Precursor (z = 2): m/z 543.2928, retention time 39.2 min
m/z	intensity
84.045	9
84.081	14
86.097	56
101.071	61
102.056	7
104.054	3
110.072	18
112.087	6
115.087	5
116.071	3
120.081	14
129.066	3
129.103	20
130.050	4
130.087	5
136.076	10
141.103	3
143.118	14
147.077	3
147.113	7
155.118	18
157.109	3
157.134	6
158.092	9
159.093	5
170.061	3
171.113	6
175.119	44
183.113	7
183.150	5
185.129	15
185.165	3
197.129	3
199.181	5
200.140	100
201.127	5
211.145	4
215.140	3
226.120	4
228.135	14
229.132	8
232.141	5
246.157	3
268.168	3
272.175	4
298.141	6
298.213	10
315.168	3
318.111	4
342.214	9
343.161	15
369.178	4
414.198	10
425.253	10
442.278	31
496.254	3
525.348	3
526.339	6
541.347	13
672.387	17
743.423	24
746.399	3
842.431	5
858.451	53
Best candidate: [+57.0215]-AVDAMVPIGR, 0.85
Mods: carbamidomethylation on the N-terminus; Formula: C46H80N14O14S; Calculated mass: 1084.5699 Da; Error: +1.0 ppm; Backbone bonds with an ion: 8 of 9; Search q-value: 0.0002; Precursor neutral mass: 1084.571 Da; Residues whose order the peaks leave open: P7-I8
Identified fragments:
84.045	9	n/a
84.081	14	n/a
86.097	56	imm(L/I)
101.071	61	a(1)
102.056	7	n/a
104.054	3	imm(M)
110.072	18	n/a
112.087	6	imm(R-NH3)
115.087	5	n/a
116.071	3	n/a
120.081	14	n/a
129.066	3	b(1)
129.103	20	n/a
130.050	4	n/a
130.087	5	n/a
136.076	10	n/a
141.103	3	n/a
143.118	14	int. IG-CO
147.077	3	n/a
147.113	7	n/a
155.118	18	n/a
157.109	3	y(1)-H2O
157.134	6	n/a
158.092	9	y(1)-NH3
159.093	5	n/a
170.061	3	n/a
171.113	6	int. IG
175.119	44	y(1)
183.113	7	n/a
183.150	5	int. PI-CO
185.129	15	n/a
185.165	3	n/a
197.129	3	int. VP
199.181	5	n/a
200.140	100	a(2)
201.127	5	n/a
211.145	4	int. PI
215.140	3	n/a
226.120	4	n/a
228.135	14	b(2)
229.132	8	n/a
232.141	5	y(2)
246.157	3	n/a
268.168	3	int. PIG
272.175	4	n/a
298.141	6	n/a
298.213	10	n/a
315.168	3	a(3)
318.111	4	int. DAM
342.214	9	n/a
343.161	15	b(3)
369.178	4	n/a
414.198	10	b(4)
425.253	10	y(4)-NH3
442.278	31	y(4)
496.254	3	n/a
525.348	3	n/a
526.339	6	n/a
541.347	13	y(5)
672.387	17	y(6)
743.423	24	y(7)
746.399	3	n/a
842.431	5	n/a
858.451	53	y(8)

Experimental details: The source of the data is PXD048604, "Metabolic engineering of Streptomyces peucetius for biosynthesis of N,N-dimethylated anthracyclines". Taxon: Streptomyces peucetius subsp. caesius. Proteolysis: trypsin. Recorded with HCD fragmentation (instrument: Q Exactive HF).